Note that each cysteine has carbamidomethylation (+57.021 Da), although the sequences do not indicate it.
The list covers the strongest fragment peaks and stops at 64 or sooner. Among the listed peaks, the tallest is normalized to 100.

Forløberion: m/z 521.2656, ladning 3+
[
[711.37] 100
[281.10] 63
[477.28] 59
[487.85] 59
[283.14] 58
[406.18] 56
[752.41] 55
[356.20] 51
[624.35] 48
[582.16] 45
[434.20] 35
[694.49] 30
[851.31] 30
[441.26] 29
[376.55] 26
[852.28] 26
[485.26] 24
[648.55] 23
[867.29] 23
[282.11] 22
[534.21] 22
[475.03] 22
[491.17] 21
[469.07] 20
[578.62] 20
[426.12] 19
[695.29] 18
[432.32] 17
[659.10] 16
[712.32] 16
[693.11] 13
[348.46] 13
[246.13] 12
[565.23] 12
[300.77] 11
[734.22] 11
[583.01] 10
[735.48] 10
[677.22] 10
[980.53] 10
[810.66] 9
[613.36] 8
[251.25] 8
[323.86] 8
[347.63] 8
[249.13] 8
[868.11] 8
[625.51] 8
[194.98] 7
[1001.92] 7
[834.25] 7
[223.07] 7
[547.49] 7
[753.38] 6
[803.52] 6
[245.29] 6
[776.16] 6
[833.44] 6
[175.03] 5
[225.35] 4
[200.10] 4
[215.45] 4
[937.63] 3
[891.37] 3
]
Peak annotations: 175.03 = y1+ | 246.13 = y2+ | 406.18 = y3+ | 477.28 = y4+ | 624.35 = y5+ | 711.37 = y6+ | 356.20 = y6++ | 867.29 = y8+ | 434.20 = y8++ | 980.53 = y9+ | 491.17 = y9++ | 547.49 = y10++ | 469.07 = b5+ | 582.16 = b6+ | 348.46 = b7++ | 752.41 = b8+ | 376.55 = b8++ | 851.31 = b9+ | 578.62 = b12++ | 659.10 = b13++ | 694.49 = b14++ | 565.23 = b6-NH3+ | 833.44 = b9-H2O+ | 441.26 = a5+ | 625.51 = y5+ 13C | 712.32 = y6+ 13C | 753.38 = b8+ 13C | 868.11 = y8+ 13C
Proposed sequence: [Acetyl]-LGANAILGVSM[Oxidation]ACAR
Est. probability: 60%
Competing matches: other (40%)
Precursor neutral mass: 1560.775 Da

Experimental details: Sample organism: Bacillus subtilis subsp. subtilis str. 168. Sample conditions: strain: 168; material: cells; medium: LB; extract: anti-FLAG affinity pull-down, in-gel tryptic digest. Protein cleavage by trypsin. MS used: Q Exactive Plus. Low-resolution MS/MS; allow 0.5 m/z on fragment masses.